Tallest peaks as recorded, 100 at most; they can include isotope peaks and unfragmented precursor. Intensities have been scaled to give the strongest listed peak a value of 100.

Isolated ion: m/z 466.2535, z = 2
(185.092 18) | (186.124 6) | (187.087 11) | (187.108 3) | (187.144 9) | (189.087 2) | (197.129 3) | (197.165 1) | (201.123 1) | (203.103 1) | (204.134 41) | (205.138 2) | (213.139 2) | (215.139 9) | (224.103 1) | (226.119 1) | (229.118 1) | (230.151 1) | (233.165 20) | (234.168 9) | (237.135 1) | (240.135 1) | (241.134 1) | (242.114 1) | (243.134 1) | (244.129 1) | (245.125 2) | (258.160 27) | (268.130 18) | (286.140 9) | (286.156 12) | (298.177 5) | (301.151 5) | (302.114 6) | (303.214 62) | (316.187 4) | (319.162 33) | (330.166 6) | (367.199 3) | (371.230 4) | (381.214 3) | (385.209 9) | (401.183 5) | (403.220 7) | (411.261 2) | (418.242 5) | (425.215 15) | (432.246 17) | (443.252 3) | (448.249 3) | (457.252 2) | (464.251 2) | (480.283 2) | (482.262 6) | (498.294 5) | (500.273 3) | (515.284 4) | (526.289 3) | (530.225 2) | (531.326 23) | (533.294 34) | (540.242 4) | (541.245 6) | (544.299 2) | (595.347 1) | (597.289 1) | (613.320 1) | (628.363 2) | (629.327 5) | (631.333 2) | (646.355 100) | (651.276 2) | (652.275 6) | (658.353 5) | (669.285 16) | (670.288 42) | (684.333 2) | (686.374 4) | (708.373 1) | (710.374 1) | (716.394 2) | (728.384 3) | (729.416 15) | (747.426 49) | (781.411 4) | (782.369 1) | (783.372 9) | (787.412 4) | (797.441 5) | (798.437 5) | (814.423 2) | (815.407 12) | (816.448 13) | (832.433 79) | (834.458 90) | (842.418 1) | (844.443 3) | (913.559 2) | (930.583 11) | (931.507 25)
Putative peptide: VWDLDKR
Match probability: 99%
Elemental formula: C42H66N12O12
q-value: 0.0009
Source protein: Coatomer subunit alpha (COP1, P53622)
Protein's organism: Saccharomyces cerevisiae
Stretches of unproven order: K6-R7
Identified fragments: 258.16 = a2 | 286.16 = b2 | 303.21 = y2 | 401.18 = b3 | 418.24 = y3 | 457.25 = precursor-H2O++ | 530.23 = internal WDLD | 531.33 = y4 | 629.33 = y5-NH3 | 646.36 = y5 | 814.42 = y6-H2O | 815.41 = y6-NH3 | 832.43 = y6 | 931.51 = precursor

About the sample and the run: Sample: Saccharomyces cerevisiae. Sample conditions: material: affinity pull-down eluate. Digested with trypsin. The spectra were recorded on Orbitrap Fusion Lumos. Multiply charged fragments may be listed at their singly charged m/z, since the data were charge-deconvoluted.